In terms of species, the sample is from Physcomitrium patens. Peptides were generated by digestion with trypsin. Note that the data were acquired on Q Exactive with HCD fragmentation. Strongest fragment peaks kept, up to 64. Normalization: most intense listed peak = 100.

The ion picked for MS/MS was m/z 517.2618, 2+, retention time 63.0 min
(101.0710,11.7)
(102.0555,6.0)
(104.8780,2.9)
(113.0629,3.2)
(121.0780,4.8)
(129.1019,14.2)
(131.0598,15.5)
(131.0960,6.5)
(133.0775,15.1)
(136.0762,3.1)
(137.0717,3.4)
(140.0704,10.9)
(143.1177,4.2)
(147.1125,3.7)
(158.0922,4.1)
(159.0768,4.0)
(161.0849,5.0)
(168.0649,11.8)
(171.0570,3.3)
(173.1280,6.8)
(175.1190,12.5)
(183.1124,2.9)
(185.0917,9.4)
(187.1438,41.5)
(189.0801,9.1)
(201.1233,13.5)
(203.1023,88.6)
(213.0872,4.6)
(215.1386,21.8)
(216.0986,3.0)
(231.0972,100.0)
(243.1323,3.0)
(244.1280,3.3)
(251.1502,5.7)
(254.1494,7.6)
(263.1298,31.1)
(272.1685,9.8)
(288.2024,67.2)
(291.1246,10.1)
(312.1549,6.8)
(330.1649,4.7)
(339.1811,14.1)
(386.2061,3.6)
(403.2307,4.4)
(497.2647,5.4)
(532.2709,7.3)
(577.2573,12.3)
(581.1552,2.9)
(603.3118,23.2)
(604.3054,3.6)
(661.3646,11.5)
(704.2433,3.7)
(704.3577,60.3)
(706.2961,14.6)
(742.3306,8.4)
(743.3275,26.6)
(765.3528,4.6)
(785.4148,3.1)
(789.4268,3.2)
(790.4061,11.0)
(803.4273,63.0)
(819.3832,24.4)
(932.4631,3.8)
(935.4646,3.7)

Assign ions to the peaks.
  102.0555 imm E
  158.0922 y1-NH3+
  173.1280 int VT-CO
  175.1190 y1+
  183.1124 int VT-H2O
  201.1233 int VT
  203.1023 a2+
  213.0872 b2-H2O+
  231.0972 b2+
  288.2024 y2+
  312.1549 b3-H2O+
  330.1649 b3+
  386.2061 y3-NH3+
  403.2307 y3+
  532.2709 y4+
  603.3118 y5+
  704.3577 y6+
  785.4148 y7-H2O+
  803.4273 y7+
  932.4631 y8+

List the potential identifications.
TEVTAEDIR
Assignment confidence: 99%
Runners-up: none in contention

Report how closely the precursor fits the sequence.
Error +0.3 ppm vs. calculated m/z 517.2617.